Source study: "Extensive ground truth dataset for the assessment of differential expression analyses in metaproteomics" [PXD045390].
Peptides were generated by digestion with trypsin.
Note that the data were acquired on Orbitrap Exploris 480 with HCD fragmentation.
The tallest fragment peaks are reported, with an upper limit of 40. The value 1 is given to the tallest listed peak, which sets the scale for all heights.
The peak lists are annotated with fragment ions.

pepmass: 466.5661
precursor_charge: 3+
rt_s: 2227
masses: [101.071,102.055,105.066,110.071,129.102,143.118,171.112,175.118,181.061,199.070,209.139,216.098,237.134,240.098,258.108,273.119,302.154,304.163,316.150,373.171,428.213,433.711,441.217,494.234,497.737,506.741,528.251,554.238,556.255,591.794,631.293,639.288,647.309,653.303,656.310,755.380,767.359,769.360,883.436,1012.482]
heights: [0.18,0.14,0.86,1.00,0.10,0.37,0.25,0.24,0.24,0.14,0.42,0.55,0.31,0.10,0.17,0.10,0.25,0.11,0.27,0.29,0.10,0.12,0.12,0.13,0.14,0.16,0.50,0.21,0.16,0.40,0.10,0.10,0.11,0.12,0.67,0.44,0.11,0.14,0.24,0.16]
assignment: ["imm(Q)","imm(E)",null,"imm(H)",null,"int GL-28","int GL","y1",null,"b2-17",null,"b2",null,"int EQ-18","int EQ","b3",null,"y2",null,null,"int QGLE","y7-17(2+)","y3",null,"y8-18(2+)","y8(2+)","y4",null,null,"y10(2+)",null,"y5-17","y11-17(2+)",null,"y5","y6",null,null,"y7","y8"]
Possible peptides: {"SQGLEQVQSHER": 0.99}
Mods: none | Formula: C56H92N20O22 | Precursor error: +5.0 ppm | Bonds covered: 10 of 11 | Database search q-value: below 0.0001
Likely co-fragmented peptide: HVAEGHNVAM(+15.99)YR (3+, m/z 467.22): b2 237.134, b5 494.234, y4 556.255, b6 631.293, y6 769.360